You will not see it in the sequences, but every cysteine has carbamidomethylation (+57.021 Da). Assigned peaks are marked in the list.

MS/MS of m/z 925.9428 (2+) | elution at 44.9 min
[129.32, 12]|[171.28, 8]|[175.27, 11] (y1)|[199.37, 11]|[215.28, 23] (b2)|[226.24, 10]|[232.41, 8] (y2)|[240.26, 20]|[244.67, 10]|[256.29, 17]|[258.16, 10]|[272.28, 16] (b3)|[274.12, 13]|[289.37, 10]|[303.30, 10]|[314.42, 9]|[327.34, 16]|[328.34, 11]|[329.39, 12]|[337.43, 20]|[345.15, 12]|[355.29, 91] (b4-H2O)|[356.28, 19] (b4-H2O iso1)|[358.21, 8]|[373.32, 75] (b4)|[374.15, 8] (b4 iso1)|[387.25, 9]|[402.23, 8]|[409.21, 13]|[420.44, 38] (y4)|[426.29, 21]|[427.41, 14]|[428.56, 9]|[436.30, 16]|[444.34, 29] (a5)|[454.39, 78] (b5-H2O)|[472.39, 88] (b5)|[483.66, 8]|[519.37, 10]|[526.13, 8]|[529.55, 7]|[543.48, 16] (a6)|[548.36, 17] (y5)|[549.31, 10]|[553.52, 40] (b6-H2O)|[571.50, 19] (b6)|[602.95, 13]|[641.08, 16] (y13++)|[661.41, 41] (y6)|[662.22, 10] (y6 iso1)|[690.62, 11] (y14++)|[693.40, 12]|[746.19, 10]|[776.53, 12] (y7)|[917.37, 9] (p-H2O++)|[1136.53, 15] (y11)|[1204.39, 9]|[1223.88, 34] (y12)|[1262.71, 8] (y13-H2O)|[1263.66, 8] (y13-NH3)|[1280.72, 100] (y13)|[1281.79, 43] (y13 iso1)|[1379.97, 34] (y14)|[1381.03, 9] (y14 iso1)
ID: VDGTVVGSGSDTDLQSTGR (99%)
Modifications: none
Chemical formula: C73H123N23O33
Precursor error: +3.1 ppm
Species: Mus musculus
Neutral mass: 1849.871 Da
Order not fixed by the main ion series: V1-D2, G9-T12, S16-T17

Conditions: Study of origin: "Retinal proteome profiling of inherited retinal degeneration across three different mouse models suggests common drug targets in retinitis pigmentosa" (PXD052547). The sample was taken from Mus musculus. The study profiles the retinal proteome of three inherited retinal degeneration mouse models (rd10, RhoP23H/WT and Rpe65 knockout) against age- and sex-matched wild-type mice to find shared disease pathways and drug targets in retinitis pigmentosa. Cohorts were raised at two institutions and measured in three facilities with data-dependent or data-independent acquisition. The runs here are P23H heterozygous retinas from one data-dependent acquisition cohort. Recorded for this sample: material: retina; genotype: RhoP23H/WT heterozygous; health: retinitis pigmentosa model (autosomal dominant). Protease used: trypsin. Instrument = Orbitrap Fusion Lumos; fragmentation = HCD. Expect fragment mass errors of up to 0.5 m/z.